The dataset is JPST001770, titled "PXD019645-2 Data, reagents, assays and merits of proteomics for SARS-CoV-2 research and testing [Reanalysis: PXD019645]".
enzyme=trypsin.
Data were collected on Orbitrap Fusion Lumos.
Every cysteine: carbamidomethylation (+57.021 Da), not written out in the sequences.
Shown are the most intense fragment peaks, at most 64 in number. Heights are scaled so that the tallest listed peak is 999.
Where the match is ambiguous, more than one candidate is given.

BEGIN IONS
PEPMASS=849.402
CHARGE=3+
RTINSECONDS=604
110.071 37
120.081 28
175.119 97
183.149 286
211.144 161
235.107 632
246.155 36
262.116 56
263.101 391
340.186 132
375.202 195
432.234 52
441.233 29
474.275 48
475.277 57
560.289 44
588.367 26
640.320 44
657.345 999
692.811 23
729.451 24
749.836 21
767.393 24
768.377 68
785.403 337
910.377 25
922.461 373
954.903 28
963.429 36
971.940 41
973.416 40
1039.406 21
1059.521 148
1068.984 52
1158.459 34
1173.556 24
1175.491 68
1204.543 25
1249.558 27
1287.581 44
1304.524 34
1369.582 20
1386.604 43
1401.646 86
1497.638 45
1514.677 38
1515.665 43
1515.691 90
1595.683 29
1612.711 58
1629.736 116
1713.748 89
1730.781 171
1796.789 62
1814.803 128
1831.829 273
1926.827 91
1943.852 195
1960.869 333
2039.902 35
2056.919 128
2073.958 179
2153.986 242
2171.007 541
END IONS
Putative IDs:
- DFLPLETTNNNNNHHQPGAWAR - 99%
Modifications: none | Chemical formula: C110H160N36O35 | Matched intensity: 84% | Bond coverage: 18 of 21 | Observed mass: 2545.184 Da | Order taken from the database: D1-F2, G18-A19
Peak identities: [(110.071, "imm. H"), (120.081, "imm. F"), (175.119, "y1"), (183.149, "int(LP-CO)"), (211.144, "int(LP)"), (235.107, "a2"), (246.155, "y2"), (263.101, "b2"), (340.186, "int(PLE)"), (432.234, "y3"), (441.233, "int(PLET)"), (560.289, "y5"), (640.320, "y6-NH3"), (657.345, "y6"), (692.811, "y12-NH3++"), (749.836, "y13-NH3++"), (768.377, "y7-NH3"), (785.403, "y7"), (922.461, "y8"), (971.940, "y17-H2O++"), (1059.521, "y9"), (1173.556, "y10"), (1401.646, "y12"), (1515.691, "y13"), (1612.711, "y14-NH3"), (1629.736, "y14"), (1713.748, "y15-NH3"), (1730.781, "y15"), (1814.803, "y16-NH3"), (1831.829, "y16"), (1943.852, "y17-NH3"), (1960.869, "y17"), (2056.919, "y18-NH3"), (2073.958, "y18"), (2153.986, "y19-NH3"), (2171.007, "y19")]